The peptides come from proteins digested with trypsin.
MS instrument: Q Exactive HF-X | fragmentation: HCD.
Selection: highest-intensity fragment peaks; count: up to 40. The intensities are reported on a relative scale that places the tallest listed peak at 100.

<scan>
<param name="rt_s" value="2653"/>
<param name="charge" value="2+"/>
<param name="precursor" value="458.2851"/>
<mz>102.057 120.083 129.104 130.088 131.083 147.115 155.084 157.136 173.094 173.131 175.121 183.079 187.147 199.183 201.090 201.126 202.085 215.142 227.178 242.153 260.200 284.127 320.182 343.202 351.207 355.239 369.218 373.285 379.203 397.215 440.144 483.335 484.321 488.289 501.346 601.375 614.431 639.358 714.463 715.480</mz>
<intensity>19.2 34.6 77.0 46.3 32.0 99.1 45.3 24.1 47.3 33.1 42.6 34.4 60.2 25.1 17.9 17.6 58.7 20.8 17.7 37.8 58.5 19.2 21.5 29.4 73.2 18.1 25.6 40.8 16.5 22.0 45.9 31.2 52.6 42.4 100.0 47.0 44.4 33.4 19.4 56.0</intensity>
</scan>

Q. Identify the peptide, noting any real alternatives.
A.
* EATIQILK - 0.99

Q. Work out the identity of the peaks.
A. 102.06 a1 | 129.10 y1-H2O | 130.09 y1-NH3 | 147.12 y1 | 173.09 a2 | 183.08 b2-H2O | 187.15 int(TI-CO) | 199.18 int(IL-CO) | 201.09 b2 | 215.14 int(TI) | 227.18 int(IL) | 242.15 int(IQ) | 260.20 y2 | 284.13 b3-H2O | 343.20 int(TIQ) | 355.24 int(IQI) | 373.29 y3 | 397.22 b4-H2O | 483.34 y4-H2O | 484.32 y4-NH3 | 501.35 y4 | 614.43 y5 | 715.48 y6

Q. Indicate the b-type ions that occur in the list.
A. b2.

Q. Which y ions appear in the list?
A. y1, y2, y3, y4, y5 and y6.

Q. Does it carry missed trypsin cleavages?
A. No missed cleavages.

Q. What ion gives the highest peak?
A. The peak at m/z 501.346 is the ion y4, which here means the last 4 residues (QILK), charge 1+.